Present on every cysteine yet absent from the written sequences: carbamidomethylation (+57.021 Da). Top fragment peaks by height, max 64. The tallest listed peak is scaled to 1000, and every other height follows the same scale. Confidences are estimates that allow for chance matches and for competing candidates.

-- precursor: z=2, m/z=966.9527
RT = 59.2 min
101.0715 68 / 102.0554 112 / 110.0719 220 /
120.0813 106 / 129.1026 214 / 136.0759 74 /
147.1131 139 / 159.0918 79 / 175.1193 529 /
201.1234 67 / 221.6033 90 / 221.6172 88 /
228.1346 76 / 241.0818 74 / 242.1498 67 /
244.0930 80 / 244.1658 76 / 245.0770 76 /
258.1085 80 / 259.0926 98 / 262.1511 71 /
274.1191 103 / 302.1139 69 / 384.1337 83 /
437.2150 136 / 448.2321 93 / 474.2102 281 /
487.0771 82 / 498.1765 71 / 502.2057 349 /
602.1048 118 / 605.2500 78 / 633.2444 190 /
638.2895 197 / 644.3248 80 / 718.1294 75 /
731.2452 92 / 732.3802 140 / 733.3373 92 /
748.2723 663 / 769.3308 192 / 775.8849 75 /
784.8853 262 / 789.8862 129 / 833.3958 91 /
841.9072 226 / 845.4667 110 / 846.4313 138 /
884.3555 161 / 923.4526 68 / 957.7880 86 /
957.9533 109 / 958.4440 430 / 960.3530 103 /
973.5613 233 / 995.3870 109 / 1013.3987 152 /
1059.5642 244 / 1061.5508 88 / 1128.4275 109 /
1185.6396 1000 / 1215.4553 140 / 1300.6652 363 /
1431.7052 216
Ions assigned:
y1 +R	175.1193
y2 +S	262.1511
y3 +W	448.2321
y6 +NGL	732.3802
y7 +L	845.4667
y8 +K	973.5613
y10 +PD	1185.6396
y11 +D	1300.6652
y12 +M	1431.7052
y13++ +H	784.8853
y14++ +N	841.9072
b4	502.2057
b5 +M	633.2444
b6 +D	748.2723
b8 +PD	960.3530
y13-H2O++	775.8849
y14-NH3++	833.3958
b6-NH3	731.2452
a4	474.2102
a5	605.2500
precursor-H2O++	957.9533
precursor-NH3++	958.4440
LN internal	228.1346
WS internal	274.1191
HMD internal	384.1337
NHMD internal	498.1765
imm. H	110.0719
imm. Y	136.0759
imm. W	159.0918
Proposed sequence: SYNHMDPDKLNGLWSR
Estimated probability: 99%
Next best: none
Mods: none
Calculated monoisotopic mass: 1931.8948 Da
Neutral mass: 1931.891 Da
Residues the ladder does not order: S1-Y2, P7-D8, N11-L13

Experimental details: Source species: Homo sapiens. Sample conditions: material: bladder tissue; method: LC-MS/MS, Q Exactive HF. These are HCD spectra.